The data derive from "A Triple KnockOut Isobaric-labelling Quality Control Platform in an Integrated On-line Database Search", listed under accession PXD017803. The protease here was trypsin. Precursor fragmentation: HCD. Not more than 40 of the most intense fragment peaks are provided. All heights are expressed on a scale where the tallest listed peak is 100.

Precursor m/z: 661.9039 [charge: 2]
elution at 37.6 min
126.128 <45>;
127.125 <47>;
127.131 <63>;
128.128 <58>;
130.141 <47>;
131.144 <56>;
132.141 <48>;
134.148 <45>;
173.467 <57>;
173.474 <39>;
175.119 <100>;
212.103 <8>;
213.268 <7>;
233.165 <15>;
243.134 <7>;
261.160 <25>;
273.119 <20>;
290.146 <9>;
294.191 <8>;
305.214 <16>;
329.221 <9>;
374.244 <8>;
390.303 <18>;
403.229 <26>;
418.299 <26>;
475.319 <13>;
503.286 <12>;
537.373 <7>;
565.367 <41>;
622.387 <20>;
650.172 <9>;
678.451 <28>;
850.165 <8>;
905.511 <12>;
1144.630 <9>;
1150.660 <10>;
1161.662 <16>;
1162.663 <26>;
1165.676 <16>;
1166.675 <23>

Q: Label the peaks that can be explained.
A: {"175.119": "y1", "290.146": "y2", "403.229": "y3", "905.511": "y7", "418.299": "b1", "565.367": "b2", "678.451": "b3", "273.119": "y2-NH3", "390.303": "a1", "537.373": "a2", "374.244": "internal FIL", "503.286": "internal FILE", "305.214": "whole tag"}

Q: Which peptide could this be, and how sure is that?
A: [+304.2054]-LFILEIDR 0.99

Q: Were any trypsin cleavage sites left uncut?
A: No.

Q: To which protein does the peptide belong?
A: Peroxisomal targeting signal 2 receptor (PEX7, P39108), residues 40 to 47.